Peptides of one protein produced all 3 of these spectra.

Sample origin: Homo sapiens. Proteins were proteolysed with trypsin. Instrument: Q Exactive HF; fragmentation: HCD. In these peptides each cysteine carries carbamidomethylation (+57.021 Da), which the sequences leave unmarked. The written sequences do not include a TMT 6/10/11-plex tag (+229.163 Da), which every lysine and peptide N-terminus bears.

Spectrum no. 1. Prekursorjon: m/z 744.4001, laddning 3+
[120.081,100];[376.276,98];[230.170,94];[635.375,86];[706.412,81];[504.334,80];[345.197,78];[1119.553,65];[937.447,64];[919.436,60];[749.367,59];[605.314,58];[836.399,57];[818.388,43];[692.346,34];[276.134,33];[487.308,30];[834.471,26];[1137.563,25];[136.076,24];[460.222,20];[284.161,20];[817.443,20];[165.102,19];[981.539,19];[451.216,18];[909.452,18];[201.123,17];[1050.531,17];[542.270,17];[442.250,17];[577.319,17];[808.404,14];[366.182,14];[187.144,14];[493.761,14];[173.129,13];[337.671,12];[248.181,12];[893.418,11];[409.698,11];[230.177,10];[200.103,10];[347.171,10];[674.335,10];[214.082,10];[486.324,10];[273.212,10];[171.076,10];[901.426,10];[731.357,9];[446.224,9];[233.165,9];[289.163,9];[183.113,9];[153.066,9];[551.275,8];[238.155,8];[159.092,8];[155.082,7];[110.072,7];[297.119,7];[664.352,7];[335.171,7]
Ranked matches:
* DPYSGSTISLFQAMQK 0.99
Fragment ions: 120.081 is F immonium; 136.076 is Y immonium; 173.129 is int IS-CO; 183.113 is int IS-H2O; 200.103 is int QA; 201.123 is int IS; 230.170 is whole tag; 276.134 is int FQ; 345.197 is b1; 347.171 is int FQA; 376.276 is y1; 442.250 is b2; 486.324 is y2-H2O; 487.308 is y2-NH3; 504.334 is y2; 577.319 is a3; 605.314 is b3; 635.375 is y3; 664.352 is a4; 674.335 is b4-H2O; 692.346 is b4; 706.412 is y4; 731.357 is b5-H2O; 749.367 is b5; 808.404 is a6; 817.443 is y5-NH3; 818.388 is b6-H2O; 834.471 is y5; 836.399 is b6; 909.452 is a7; 919.436 is b7-H2O; 937.447 is b7; 981.539 is y6; 1050.531 is b8; 1119.553 is b9-H2O; 1137.563 is b9

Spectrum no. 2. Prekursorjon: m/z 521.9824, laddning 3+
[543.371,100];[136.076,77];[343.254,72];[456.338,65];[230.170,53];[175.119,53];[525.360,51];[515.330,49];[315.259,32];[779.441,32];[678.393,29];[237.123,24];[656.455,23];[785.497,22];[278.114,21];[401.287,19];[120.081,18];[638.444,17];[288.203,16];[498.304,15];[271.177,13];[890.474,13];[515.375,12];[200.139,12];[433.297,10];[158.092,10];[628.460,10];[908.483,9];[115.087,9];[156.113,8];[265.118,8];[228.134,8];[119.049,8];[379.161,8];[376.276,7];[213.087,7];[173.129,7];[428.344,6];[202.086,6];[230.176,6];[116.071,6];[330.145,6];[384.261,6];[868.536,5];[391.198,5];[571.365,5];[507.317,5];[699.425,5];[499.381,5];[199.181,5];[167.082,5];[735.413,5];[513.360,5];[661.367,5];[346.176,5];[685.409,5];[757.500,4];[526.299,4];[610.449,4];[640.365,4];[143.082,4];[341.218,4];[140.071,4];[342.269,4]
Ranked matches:
* IISLETYNLLR 0.99
Fragment ions: 136.076 is Y immonium; 158.092 is y1-NH3; 175.119 is y1; 200.139 is int NL-CO; 228.134 is int NL; 230.170 is whole tag; 237.123 is int TY-CO; 265.118 is int TY; 271.177 is y2-NH3; 278.114 is int YN; 288.203 is y2; 315.259 is a1; 341.218 is int NLL; 343.254 is b1; 379.161 is int TYN; 384.261 is y3-NH3; 391.198 is int YNL; 401.287 is y3; 428.344 is a2; 456.338 is b2; 498.304 is y4-NH3; 515.330 is y4; 515.375 is a3; 525.360 is b3-H2O; 543.371 is b3; 628.460 is a4; 638.444 is b4-H2O; 656.455 is b4; 661.367 is y5-NH3; 678.393 is y5; 757.500 is a5; 779.441 is y6; 785.497 is b5; 868.536 is b6-H2O; 890.474 is y7-H2O; 908.483 is y7

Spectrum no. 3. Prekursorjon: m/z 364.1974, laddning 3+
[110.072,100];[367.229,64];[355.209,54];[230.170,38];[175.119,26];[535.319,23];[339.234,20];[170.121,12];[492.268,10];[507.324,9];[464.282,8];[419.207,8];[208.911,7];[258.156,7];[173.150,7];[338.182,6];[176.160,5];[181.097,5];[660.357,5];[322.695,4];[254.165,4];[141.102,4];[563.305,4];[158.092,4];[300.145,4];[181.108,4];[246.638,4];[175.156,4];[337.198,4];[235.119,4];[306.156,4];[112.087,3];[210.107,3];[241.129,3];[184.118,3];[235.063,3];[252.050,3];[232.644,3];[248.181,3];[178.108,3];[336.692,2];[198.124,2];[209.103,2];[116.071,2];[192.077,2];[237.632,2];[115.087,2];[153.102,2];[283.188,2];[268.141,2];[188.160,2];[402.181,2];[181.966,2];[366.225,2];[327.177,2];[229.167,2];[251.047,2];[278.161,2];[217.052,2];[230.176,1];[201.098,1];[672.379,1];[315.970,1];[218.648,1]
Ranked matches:
* HPAHPM[+15.9949]R 0.90
Fragment ions: 110.072 is H immonium; 112.087 is R-NH3 immonium; 158.092 is y1-NH3; 175.119 is y1; 178.108 is y3-CH4SO++; 181.108 is int AH-CO; 184.118 is b1++; 209.103 is int AH; 210.107 is y3++; 230.170 is whole tag; 232.644 is b2++; 235.119 is int HP; 258.156 is y2-CH4SO; 306.156 is int PAH; 336.692 is b4++; 339.234 is a1; 355.209 is y3-CH4SO; 367.229 is b1; 402.181 is y3-NH3; 419.207 is y3; 464.282 is b2; 492.268 is y4-CH4SO; 507.324 is a3; 535.319 is b3; 563.305 is y5-CH4SO; 660.357 is y6-CH4SO; 672.379 is b4

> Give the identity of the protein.
Plectin (PLEC, Q15149).